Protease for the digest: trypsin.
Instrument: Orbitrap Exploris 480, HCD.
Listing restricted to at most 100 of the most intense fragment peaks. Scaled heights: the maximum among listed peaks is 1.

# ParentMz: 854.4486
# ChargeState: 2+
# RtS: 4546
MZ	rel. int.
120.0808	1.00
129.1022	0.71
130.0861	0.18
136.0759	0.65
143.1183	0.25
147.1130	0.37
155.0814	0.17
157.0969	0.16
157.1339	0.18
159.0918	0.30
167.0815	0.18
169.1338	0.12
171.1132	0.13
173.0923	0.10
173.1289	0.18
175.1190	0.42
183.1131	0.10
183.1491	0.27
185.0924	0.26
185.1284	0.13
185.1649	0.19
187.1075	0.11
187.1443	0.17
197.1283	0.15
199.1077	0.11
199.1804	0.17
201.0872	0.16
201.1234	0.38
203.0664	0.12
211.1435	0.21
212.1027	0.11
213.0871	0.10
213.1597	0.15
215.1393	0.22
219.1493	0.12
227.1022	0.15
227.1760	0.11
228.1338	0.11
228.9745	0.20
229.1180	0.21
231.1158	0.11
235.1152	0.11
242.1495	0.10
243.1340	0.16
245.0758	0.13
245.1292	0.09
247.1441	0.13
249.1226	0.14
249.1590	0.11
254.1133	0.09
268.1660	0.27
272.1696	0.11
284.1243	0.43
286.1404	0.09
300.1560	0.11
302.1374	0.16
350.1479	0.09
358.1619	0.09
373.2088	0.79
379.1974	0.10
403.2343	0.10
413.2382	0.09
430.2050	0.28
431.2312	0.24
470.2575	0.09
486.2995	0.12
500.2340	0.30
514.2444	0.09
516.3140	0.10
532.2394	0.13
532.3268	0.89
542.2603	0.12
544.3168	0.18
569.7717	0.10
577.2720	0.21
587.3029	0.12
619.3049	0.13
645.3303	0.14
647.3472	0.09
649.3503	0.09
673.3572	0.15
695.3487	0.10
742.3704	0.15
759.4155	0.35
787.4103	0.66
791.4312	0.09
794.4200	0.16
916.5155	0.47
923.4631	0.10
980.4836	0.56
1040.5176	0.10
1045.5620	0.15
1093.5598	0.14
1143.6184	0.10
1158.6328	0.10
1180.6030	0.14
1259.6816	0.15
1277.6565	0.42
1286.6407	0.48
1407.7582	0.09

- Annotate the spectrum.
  {"120.0808": "imm(F)", "129.1022": "y1-H2O+", "130.0861": "y1-NH3+", "136.0759": "imm(Y)", "147.1130": "y1+", "203.0664": "b2+", "268.1660": "int(PGI)", "284.1243": "b3-H2O+", "302.1374": "b3+", "373.2088": "y3+", "431.2312": "int(PGIY)", "486.2995": "y4+", "532.2394": "b5-H2O+", "544.3168": "int(PGIYI)", "645.3303": "b6-H2O+", "649.3503": "y5+", "916.5155": "y8+", "1045.5620": "y9+", "1158.6328": "y10+", "1259.6816": "y11+"}

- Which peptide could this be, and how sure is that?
  N[Deamidated]SVFTIEPGIYIPEK
Probability: 99%

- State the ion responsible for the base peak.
  That peak, m/z 120.0808, is imm(F): the immonium ion of phenylalanine.

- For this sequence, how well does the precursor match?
  We calculate m/z 854.4456, so the error is +3.5 ppm.

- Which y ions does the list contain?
  y1, y3, y4, y5, y8, y9, y10 and y11.

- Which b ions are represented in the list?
  b2 and b3.